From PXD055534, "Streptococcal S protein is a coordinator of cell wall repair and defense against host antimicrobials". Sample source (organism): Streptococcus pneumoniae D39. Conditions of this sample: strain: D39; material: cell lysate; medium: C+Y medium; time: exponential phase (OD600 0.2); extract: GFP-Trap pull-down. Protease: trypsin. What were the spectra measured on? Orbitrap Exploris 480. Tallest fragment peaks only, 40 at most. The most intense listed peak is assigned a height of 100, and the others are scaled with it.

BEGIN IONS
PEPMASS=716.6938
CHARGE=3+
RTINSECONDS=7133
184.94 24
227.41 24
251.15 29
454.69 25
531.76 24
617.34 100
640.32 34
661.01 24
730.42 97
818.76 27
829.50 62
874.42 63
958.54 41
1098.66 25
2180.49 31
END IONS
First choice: LHNQFYAMGQEVLSQINR (fairly high, 90%)
Modifications: none
Elemental formula: C94H146N28O28S
Calculated mass: 2147.0582 Da
Intensity explained: 68%
Backbone bonds with an ion: 7 of 17
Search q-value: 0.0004
Source protein: Phosphate-specific transport system accessory protein PhoU (SPD_1227, A0A0H2ZMB2)
Location: 13-30
Fragment matches:
m/z 617.34: y5
m/z 730.42: y6
m/z 874.42: b7
m/z 829.50: y7
m/z 958.54: y8
m/z 640.32: b5
m/z 251.15: b2